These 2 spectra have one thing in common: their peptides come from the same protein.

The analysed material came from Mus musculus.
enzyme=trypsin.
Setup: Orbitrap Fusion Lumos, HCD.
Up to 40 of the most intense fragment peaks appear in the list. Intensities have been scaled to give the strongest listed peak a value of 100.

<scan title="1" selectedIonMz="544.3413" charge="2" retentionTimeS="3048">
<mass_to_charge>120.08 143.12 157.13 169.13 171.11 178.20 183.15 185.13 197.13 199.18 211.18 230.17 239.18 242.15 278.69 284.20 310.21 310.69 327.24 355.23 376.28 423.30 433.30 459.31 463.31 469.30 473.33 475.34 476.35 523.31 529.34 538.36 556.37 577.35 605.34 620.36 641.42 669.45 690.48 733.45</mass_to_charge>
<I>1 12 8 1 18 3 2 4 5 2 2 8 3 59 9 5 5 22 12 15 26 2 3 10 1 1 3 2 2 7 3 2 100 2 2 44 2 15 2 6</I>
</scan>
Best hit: GIAIIPM(ox)K(tmt)
Reliability: near certain
Ions assigned:
143.12: a2
157.13: internal-IA-CO
171.11: b2
185.13: internal-IA
230.17: tag ion
242.15: b3
327.24: a4
355.23: b4
376.28: y1
459.31: y2-CH4SO
523.31: y2
556.37: y3-CH4SO
620.36: y3
669.45: y4-CH4SO
733.45: y4

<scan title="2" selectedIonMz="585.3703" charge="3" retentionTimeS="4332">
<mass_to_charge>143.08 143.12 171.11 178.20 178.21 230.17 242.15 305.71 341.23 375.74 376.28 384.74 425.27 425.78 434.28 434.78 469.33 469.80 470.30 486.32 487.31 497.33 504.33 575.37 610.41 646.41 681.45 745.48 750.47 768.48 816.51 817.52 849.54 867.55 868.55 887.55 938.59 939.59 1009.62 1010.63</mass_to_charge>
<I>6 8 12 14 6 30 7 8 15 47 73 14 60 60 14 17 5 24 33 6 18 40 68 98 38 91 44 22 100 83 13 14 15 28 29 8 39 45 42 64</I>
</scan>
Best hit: (tmt)-PGLLASVAAVAAQK(tmt)
Reliability: near certain
Ions assigned:
143.08: internal-AA
143.12: internal-GL-CO
171.11: internal-GL
230.17: tag ion
242.15: internal-VAA
376.28: y1
469.33: a3
486.32: y2-H2O
487.31: y2-NH3
497.33: b3
504.33: y2
575.37: y3
610.41: b4
646.41: y4
681.45: b5
745.48: y5
750.47: b6-H2O
768.48: b6
816.51: y6
849.54: b7-H2O
867.55: b7
868.55: b7 isotope
887.55: y7
938.59: b8
939.59: b8 isotope
1009.62: b9

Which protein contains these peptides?
Aldehyde oxidase 3 (Aox3, G3X982).

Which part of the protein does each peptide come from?
PGLLASVAAVAAQK (810-823), GIAIIPMK (1002-1009).

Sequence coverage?
22/1335 residues (2%).